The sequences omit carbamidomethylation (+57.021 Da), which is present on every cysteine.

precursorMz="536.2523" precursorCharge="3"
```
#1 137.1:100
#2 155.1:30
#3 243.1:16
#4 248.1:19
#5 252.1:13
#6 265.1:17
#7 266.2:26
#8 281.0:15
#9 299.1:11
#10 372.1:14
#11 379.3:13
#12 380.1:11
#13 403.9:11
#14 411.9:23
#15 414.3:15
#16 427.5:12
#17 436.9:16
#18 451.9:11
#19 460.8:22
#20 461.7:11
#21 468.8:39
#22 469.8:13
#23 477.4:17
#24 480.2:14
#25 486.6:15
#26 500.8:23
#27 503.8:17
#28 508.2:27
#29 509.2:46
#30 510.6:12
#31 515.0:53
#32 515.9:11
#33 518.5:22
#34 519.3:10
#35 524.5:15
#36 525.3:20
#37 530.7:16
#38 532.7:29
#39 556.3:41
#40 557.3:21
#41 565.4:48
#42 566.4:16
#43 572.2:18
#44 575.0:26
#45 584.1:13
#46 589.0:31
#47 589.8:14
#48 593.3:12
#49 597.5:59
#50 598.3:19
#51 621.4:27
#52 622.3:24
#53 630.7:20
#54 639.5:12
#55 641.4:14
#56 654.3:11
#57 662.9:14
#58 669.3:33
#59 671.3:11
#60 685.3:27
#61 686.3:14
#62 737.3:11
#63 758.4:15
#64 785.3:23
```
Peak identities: 137.1 y1-H2O, 597.5 b9 2+, 468.8 b7 2+, 155.1 y1, 532.7 b8 2+, 685.3 b5, 785.3 y6, 411.9 b6 2+, 518.5 y8 2+, 525.3 y4-H2O, 572.2 b4, 265.1 y2-H2O, 414.3 y3, 686.3 b5 M+1, 662.9 b10 2+, 671.3 y5
Putative IDs:
1. R[Label:13C(6)15N(4)]M[Oxidation]EELHNQEMQK[Label:13C(6)15N(2)], high, 99%
Modifications: a heavy SILAC label on R1, oxidation on M2 and a heavy SILAC label on K12 | Formula: C51[13C]12H105N15[15N]6O23S2 | Monoisotopic mass: 1605.7358 Da | Backbone bonds with an ion: 8 of 11 | Organism: Homo sapiens | Measured neutral mass: 1605.735 Da | Stretches of unproven order: R1-E4

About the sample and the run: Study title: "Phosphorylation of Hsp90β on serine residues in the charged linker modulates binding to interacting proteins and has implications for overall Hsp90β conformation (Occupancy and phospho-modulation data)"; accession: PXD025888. Sample: Homo sapiens. Spectra from Orbitrap Fusion. MS2 resolution: low (0.5 m/z tolerance).